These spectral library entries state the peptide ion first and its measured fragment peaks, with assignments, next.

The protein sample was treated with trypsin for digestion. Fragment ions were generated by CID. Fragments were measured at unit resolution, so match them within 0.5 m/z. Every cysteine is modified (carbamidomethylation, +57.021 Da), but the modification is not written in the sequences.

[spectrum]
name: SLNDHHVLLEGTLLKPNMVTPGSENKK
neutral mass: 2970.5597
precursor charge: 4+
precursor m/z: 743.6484
328.1:23
380.3:50 (y7++)
430.4:17
458.9:25 (b8++)
515.4:33
579.7:19 (b10++)
580.3:24
650.2:17
659.1:21 (b12++)
662.3:20 (y6)
671.6:18
672.2:24
700.1:32
706.4:31 (b13-H2O++ or y13-H2O++)
707.3:18
715.5:46 (y13++ or b13++)
716.3:21
725.1:17
726.4:63
727.4:20
732.7:38
734.9:28
735.8:28
759.2:100 (y7)
760.4:42 (y7 isotope)
772.0:81 (y14++ or b14++)
860.3:32 (y8)
861.4:26
879.1:17 (y16++)
907.3:17
908.3:26
924.6:21 (y25+++)
972.1:21 (y18++)
1007.1:31 (b18++)
1007.8:27
1056.8:36 (b19++)
1057.6:36
1098.7:30
1107.3:40 (b20++)
1108.2:30
Certainty: confident